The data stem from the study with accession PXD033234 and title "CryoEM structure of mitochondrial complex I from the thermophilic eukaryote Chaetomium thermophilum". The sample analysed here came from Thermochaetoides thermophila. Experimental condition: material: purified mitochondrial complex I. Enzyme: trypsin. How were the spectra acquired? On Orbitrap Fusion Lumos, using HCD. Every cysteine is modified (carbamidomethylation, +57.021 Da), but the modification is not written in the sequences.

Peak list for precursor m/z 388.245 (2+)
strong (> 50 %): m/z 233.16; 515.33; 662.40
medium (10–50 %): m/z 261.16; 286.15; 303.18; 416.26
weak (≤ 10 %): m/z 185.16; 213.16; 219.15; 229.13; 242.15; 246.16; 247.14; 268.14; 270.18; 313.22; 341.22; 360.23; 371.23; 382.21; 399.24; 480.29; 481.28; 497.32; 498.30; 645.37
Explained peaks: 515.33 = y5; 233.16 = a2; 662.40 = y6; 416.26 = y4; 261.16 = b2; 303.18 = y3; 286.15 = y3-NH3; 399.24 = y4-NH3; 219.15 = FV-CO internal; 247.14 = FV internal; 185.16 = VL-CO internal; 498.30 = y5-NH3; 229.13 = y2-NH3; 270.18 = VLG internal; 360.23 = b3; 242.15 = LGA internal; 213.16 = VL internal; 645.37 = y6-NH3; 246.16 = y2; 341.22 = VLGA internal
Shortlist:
1) IFVLGAR - 99%
Elemental formula: C37H62N10O8; Intensity explained: 97%; Bond coverage: 5 of 6; Protein match: Uncharacterized protein (CTHT_0024080, G0S549); Protein's organism: Chaetomium thermophilum; Order not fixed by the main ion series: A6-R7